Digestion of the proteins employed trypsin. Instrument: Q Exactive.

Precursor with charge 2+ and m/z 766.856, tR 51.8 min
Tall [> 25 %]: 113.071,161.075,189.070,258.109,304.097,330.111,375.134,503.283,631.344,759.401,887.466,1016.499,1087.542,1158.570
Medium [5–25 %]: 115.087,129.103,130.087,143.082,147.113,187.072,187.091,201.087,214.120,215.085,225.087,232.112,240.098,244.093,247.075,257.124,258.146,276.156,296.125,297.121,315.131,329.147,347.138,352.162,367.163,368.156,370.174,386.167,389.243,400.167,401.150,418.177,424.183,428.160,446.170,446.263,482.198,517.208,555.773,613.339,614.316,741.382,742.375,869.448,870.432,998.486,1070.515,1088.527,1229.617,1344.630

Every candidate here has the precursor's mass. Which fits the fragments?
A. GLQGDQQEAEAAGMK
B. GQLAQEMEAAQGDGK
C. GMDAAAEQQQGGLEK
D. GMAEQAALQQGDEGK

Candidate C.

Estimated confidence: 0.99
What each peak is: b3 (304.097), y10 (1087.542), y9 (1016.499), y5 (503.283), b2 (189.070), a2 (161.075), y11 (1158.570), internal-EQ (258.109), b4 (375.134), y6 (631.344), y7 (759.401), y8 (887.466), y1 (147.113), internal-DA (187.072), y8-NH3 (870.432), a4 (347.138), b5 (446.170), y6-NH3 (614.316), y7-NH3 (742.375), y4 (446.263), y2-H2O (258.146), y2 (276.156), internal-EQQ-H2O (368.156), internal-AA (143.082), internal-EQQ (386.167), internal-EQ-H2O (240.098), y1-H2O (129.103), y9-H2O (998.486), y1-NH3 (130.087), internal-AAA (214.120), a5 (418.177), y8-H2O (869.448), y10-NH3 (1070.515), y13 (1344.630), b6 (517.208), internal-AA-CO (115.087), internal-MD (247.075), internal-QQ (257.124), y12 (1229.617), b5-H2O (428.160), internal-AEQ (329.147), y3 (389.243), y7-H2O (741.382), y6-H2O (613.339), internal-AE (201.087)